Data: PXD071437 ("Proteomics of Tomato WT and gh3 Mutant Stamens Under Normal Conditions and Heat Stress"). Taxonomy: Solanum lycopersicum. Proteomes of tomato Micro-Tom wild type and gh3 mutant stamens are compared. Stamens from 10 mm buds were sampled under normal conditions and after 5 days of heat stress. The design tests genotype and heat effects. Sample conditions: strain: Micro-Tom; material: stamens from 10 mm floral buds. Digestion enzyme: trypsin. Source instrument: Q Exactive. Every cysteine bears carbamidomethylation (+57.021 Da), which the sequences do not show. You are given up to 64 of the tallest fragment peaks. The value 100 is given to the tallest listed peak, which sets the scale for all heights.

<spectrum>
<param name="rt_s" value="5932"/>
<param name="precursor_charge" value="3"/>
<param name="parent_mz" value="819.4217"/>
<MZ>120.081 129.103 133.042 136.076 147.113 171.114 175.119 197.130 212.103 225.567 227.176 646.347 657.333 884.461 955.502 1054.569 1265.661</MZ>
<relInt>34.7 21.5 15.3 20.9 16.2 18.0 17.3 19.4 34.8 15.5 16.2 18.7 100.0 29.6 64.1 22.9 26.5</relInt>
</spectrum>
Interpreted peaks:
| m/z | ion |
|---|---|
| 120.081 | F immonium |
| 171.114 | b2 |
| 175.119 | y1 |
| 212.103 | int(PN) |
| 227.176 | int(IL) |
| 657.333 | y6 |
| 884.461 | y8 |
| 955.502 | y9 |
| 1054.569 | y10 |
| 1265.661 | y12 |
Best hit: LGEIEEFILM(+15.99)PNVANLPNVGDR
How sure: 0.60
Next best: LSDIEEFILMPNVANLPNVGDR (0.30)